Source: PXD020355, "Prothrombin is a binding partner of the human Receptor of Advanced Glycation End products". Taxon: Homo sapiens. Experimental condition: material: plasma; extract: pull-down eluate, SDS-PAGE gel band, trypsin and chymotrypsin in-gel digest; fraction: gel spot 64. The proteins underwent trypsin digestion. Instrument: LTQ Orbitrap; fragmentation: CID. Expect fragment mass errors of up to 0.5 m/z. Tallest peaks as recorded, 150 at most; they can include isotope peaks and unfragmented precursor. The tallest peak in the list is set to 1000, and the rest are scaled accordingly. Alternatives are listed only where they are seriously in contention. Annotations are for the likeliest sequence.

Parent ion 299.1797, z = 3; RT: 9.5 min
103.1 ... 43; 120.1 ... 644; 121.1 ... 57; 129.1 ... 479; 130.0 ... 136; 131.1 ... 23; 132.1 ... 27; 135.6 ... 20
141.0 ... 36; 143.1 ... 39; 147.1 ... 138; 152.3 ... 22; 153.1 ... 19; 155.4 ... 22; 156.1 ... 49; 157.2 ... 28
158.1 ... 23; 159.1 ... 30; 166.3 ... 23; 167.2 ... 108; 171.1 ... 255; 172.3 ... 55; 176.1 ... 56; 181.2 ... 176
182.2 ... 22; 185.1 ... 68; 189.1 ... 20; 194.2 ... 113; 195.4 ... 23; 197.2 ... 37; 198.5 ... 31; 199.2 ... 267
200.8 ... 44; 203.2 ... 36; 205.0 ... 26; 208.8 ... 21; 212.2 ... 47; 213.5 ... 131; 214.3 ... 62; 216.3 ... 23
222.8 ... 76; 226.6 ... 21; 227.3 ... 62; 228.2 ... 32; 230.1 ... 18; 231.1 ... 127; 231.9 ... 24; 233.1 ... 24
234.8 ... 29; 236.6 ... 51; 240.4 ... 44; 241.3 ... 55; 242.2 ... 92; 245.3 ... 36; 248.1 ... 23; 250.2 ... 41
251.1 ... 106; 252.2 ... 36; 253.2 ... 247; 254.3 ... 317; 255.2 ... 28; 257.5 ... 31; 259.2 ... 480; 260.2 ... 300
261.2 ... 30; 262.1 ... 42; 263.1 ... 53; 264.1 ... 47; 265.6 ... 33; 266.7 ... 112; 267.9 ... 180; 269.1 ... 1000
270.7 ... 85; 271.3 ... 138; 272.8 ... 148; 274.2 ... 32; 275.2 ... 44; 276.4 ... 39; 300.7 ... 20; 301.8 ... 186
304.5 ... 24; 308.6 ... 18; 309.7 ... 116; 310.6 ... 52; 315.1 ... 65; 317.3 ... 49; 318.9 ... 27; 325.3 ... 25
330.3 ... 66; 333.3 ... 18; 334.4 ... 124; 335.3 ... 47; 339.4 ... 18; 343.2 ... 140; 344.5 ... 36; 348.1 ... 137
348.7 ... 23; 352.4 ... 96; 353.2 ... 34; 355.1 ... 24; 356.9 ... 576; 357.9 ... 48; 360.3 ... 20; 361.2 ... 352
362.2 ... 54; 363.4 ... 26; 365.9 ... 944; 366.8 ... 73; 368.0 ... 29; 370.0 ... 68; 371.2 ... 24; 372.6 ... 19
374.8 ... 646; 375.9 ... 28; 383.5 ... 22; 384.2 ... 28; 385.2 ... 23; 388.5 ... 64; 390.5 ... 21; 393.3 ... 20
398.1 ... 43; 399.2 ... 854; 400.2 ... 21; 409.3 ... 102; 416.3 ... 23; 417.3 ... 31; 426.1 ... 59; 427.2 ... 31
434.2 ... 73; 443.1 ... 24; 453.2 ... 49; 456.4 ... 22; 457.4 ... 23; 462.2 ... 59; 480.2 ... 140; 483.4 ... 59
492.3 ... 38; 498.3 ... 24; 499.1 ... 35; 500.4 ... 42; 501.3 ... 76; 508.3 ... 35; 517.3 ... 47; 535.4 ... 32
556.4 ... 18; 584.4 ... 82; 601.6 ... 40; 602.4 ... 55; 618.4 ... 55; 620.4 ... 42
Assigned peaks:
| m/z | ion |
|---|---|
| 147.1 | y1 |
| 361.2 | y3 |
| 181.2 | y3(2+) |
| 620.4 | y6 |
| 374.8 | y7(2+) |
| 129.1 | y1-H2O |
| 242.2 | y2-H2O |
| 343.2 | y3-H2O |
| 309.7 | b6-H2O(2+) |
| 259.2 | b5-H2O(2+) or b2-NH3 |
| 120.1 | immonium F |
| 362.2 | y3 isotope |
Suggested sequence: FKTGTTLK [95%]
Modified residues: none | Chemical formula: C41H70N10O12 | Precursor error: -0.2 ppm | Share of listed intensity explained: 23% | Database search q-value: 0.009 | Protein: C4b-binding protein alpha chain (C4BPA, P04003) | Protein positions: 71-78 | Organism: Homo sapiens | Neutral mass: 894.517 Da | Stretches of unproven order: T3-T5, T6-L7